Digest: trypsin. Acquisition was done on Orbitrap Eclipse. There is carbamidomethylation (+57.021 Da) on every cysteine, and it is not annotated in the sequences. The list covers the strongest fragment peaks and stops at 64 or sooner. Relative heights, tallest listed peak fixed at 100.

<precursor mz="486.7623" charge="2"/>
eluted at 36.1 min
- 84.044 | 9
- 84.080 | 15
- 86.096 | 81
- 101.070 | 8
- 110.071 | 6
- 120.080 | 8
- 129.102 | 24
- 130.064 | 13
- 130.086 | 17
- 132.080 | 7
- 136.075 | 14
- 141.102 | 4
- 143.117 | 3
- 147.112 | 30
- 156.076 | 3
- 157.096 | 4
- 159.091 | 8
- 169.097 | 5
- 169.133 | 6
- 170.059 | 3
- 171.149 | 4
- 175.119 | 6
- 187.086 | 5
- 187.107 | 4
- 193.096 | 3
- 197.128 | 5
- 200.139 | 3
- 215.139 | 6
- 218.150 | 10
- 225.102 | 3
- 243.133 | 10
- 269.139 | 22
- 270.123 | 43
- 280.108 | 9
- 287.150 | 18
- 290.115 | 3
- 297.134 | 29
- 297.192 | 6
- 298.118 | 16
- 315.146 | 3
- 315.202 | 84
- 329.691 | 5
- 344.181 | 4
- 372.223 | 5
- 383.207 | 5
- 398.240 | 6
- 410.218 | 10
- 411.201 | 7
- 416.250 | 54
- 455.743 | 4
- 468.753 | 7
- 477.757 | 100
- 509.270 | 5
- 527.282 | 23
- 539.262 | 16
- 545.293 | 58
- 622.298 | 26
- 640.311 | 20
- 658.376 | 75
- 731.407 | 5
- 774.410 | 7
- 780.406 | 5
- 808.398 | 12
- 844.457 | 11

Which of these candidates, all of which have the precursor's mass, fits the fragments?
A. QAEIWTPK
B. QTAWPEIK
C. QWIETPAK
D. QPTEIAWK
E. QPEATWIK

Which one? C, QWIETPAK. Matches (b and y ions) = 2 for A, 2 for B, 9 for C, 2 for D and 2 for E.

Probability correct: 99%
Assignments: 147.112 is y(1) | 218.150 is y(2) | 315.202 is y(3) | 416.250 is y(4) | 545.293 is y(5) | 658.376 is y(6) | 329.691 is y(6) 2+ | 844.457 is y(7) | 315.146 is b(2) | 129.102 is y(1)-H2O | 130.086 is y(1)-NH3 | 200.139 is y(2)-H2O | 297.192 is y(3)-H2O | 398.240 is y(4)-H2O | 527.282 is y(5)-H2O | 297.134 is b(2)-H2O | 298.118 is b(2)-NH3 | 410.218 is b(3)-H2O | 411.201 is b(3)-NH3 | 539.262 is b(4)-H2O | 640.311 is b(5)-H2O | 808.398 is b(7)-H2O | 101.070 is a(1) | 287.150 is a(2) | 477.757 is parent-H2O 2+ | 141.102 is internal PA-CO | 169.097 is internal PA | 215.139 is internal IE-CO | 243.133 is internal IE | 344.181 is internal IET | 84.044 is Imm-E-H2O | 84.080 is Imm-K-NH3 | 86.096 is Imm-L/I | 159.091 is Imm-W